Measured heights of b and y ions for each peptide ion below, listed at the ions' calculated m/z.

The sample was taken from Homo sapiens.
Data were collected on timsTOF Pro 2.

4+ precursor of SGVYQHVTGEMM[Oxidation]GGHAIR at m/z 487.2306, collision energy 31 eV
248.653/96 y4++
359.240/54 y3+
379.192/61 y7++
444.713/86 y8++
496.299/51 y4+
537.745/54 y10++
553.320/35 y5+
610.342/100 y6+
637.803/56 y12++
672.310/86 b6+
697.297/66 b13++
706.332/42 y13++
757.377/56 y7+
872.426/67 b8+
888.418/98 y8+
929.448/44 b9+
1058.490/54 b10+
1074.482/57 y10+
1175.530/37 y11+

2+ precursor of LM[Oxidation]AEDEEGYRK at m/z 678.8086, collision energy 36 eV
261.127/52 b2+
332.164/89 b3+
461.206/100 b4+
466.277/61 y3+
523.299/70 y4+
576.233/78 b5+
652.341/62 y5+
705.276/52 b6+
781.384/81 y6+
896.411/45 y7+
1025.453/50 y8+
1096.491/48 y9+

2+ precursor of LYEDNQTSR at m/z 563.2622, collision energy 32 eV
262.151/31 y2+
277.155/42 b2+
363.199/33 y3+
406.197/24 b3+
491.257/23 y4+
521.224/36 b4+
605.300/43 y5+
720.327/45 y6+
763.326/18 b6+
849.370/100 y7+
1012.433/23 y8+

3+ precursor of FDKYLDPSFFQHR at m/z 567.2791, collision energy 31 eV
440.236/19 y3+
459.733/100 y7++
554.261/74 b4+
587.305/21 y4+
734.373/63 y5+
776.881/57 y12++
782.372/52 b6+
821.405/45 y6+
918.458/45 y7+
966.457/30 b8+
1033.485/60 y8+
1113.525/25 b9+

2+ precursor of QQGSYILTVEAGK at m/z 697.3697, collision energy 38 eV
503.282/59 y5+
604.330/70 y6+
717.414/80 y7+
830.498/30 y8+
891.457/67 b8+
993.562/80 y9+
1080.594/62 y10+
1137.615/100 y11+
1247.627/71 b12+

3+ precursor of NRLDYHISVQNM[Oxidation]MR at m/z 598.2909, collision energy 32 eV
400.196/33 b6++
456.738/55 b7++
497.744/55 y8++
499.262/24 b4+
500.254/52 b8++
566.273/100 y9++
567.238/28 y4+
613.817/41 b10++
662.326/41 b5+
695.296/42 y5+
705.319/38 y11++
794.365/30 y6+
799.385/79 b6+
881.397/23 y7+
912.469/28 b7+
994.481/59 y8+

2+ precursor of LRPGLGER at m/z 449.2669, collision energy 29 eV
270.192/40 b2+
474.267/28 y4+
531.289/88 y5+
594.372/40 b6+
628.341/100 y6+
723.415/22 b7+

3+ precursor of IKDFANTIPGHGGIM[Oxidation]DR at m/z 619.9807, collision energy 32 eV
357.213/51 b3+
401.187/58 y7++
478.224/49 y9++
534.766/13 y10++
575.319/33 b5+
597.817/49 b11++
607.287/100 y5+
654.838/45 b13++
664.308/52 y6+
677.830/49 y13++
689.362/38 b6+
751.364/58 y14++
790.409/53 b7+
801.367/5 y7+
808.878/41 y15++
842.412/28 b16++
858.389/28 y8+
903.493/35 b8+
955.441/74 y9+
1068.526/31 y10+